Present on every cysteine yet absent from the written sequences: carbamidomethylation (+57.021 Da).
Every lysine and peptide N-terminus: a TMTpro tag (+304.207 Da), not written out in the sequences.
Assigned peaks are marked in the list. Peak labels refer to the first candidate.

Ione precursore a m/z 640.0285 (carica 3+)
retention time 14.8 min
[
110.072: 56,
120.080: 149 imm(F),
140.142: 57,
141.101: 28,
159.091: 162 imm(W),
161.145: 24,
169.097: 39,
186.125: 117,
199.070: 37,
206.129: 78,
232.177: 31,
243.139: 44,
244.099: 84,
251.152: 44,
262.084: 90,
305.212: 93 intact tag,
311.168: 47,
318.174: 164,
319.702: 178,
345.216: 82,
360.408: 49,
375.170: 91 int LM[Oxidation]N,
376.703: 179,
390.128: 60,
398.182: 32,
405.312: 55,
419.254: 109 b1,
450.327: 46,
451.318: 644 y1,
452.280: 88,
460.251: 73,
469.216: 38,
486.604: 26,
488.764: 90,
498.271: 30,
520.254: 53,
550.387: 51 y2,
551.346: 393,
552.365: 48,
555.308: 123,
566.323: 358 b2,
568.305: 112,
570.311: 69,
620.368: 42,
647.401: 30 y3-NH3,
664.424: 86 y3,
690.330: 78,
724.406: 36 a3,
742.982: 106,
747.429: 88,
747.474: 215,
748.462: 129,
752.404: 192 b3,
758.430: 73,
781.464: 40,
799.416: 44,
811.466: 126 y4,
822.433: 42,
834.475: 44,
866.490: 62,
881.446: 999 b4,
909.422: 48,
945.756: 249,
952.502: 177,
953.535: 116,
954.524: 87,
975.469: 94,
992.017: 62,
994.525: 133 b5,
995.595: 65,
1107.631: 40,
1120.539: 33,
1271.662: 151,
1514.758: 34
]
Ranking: {"NFWELLM[Oxidation]NVK": "very high"}
Modifications: oxidation on M7; Molecular formula: C77[13C]14H142N16[15N]4O22S; Mass error: -2.2 ppm; Explained intensity: 40%; Cleavages seen: 9 of 9; Organism: Homo sapiens; Precursor neutral mass: 1917.064 Da; Order not shown by the fragments: none

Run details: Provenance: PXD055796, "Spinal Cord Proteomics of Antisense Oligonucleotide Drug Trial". The biological source of the sample is Homo sapiens. Conditions of this sample: run type: fraction series; material: spinal cord tissue; extract: high-pH reversed-phase peptide fraction; fraction: 43. Enzyme: trypsin. Mass spectrometer Orbitrap Astral, fragmentation HCD.